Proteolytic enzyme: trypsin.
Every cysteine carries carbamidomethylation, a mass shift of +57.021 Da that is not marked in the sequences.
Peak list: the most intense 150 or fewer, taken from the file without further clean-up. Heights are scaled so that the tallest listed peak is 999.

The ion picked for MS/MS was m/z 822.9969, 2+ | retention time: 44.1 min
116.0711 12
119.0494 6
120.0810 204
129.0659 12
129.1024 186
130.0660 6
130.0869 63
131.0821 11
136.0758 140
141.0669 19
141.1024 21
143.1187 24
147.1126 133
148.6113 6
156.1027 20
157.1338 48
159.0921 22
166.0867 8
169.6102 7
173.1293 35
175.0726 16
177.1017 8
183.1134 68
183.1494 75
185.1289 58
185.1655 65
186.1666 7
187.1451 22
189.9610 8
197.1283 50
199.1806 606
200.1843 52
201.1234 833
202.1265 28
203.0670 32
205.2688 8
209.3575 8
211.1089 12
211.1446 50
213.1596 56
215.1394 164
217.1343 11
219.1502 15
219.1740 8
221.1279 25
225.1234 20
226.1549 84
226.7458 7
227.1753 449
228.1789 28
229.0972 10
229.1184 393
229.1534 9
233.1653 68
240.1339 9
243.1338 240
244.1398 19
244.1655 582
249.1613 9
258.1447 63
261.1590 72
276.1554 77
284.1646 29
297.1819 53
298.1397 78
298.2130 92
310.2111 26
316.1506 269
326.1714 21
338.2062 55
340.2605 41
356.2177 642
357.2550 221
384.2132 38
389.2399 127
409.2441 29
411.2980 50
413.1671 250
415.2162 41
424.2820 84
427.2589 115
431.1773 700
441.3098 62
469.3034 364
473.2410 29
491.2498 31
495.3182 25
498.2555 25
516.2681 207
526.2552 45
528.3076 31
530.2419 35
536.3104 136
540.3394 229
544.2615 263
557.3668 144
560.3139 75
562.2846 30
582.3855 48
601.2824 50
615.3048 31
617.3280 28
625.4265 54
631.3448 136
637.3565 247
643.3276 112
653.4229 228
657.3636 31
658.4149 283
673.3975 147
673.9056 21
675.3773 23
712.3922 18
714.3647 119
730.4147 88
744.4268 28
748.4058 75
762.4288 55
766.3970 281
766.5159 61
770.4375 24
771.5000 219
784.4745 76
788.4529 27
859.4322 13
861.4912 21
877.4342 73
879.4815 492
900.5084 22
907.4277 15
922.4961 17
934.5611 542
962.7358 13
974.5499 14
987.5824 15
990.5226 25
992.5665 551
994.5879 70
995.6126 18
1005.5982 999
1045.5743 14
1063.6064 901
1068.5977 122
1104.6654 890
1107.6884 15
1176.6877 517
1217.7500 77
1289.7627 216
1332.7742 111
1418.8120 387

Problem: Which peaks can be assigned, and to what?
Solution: 147.1126: y1; 276.1554: y2; 389.2399: y3; 536.3104: y4; 637.3565: y5; 766.3970: y6; 879.4815: y7; 992.5665: y8; 1063.6064: y9; 1176.6877: y10; 1289.7627: y11; 1418.8120: y12; 227.1753: b2; 356.2177: b3; 469.3034: b4; 582.3855: b5; 653.4229: b6; 129.1024: y1-18; 130.0869: y1-17; 258.1447: y2-18; 974.5499: y8-18; 338.2062: b3-18; 199.1806: a2; 441.3098: a4; 625.4265: a6; 298.2130: int LLA; 411.2980: int LLAL; 491.2498: int LETF; 120.0810: immonium F; 200.1843: a2 13C; 228.1789: b2 13C

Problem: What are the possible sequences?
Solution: LLELLALLETFIEK (confidence 0.99)

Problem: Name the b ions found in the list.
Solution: b2, b3, b4, b5 and b6.

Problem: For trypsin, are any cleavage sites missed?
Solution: No.

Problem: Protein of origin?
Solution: DUF2018 family protein (HGK51_01260, A0ABD7CBT0, Helicobacter pylori), residues 37 to 50 (other genes whose proteins hold it: 17).

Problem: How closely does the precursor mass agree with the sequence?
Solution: The error is +2.6 ppm, given a calculated m/z of 822.9948.